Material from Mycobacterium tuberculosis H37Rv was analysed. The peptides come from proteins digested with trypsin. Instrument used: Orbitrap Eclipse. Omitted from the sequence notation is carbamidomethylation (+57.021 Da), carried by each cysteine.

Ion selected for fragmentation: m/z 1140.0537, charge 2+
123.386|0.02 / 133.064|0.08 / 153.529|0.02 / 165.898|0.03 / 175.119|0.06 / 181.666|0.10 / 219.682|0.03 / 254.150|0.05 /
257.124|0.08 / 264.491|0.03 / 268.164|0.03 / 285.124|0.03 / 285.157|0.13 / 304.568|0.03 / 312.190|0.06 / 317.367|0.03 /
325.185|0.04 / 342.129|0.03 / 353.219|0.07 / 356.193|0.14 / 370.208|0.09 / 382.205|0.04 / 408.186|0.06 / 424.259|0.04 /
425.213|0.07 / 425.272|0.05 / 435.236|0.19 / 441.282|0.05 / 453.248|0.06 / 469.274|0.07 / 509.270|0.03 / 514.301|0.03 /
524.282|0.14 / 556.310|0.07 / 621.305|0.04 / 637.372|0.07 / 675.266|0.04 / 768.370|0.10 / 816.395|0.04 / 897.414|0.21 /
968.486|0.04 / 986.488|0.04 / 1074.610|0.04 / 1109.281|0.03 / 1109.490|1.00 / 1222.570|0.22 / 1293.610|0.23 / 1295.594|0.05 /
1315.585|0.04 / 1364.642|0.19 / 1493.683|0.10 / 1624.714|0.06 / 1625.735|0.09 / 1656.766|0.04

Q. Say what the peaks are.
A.
175.12 → y1 +R
435.24 → y3 +PY
621.31 → y5 +GE
768.37 → y6 +F
897.41 → y7 +E
1109.49 → y9 +PD
1222.57 → y10 +I
1293.61 → y11 +A
1364.64 → y12 +A
1493.68 → y13 +E
1624.71 → y14 +M
285.16 → b3 +VGQ
356.19 → b4 +A
469.27 → b5 +L
556.31 → b6 +S
986.49 → b10
637.37 → b7-H2O
968.49 → b10-H2O
441.28 → a5
257.12 → int GQA
342.13 → int PDE
353.22 → int AAIP
370.21 → int GQAL
675.27 → int PDEFGE

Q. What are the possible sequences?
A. VGQALSVMEAAIPDEFGEPYR
Certainty: 0.99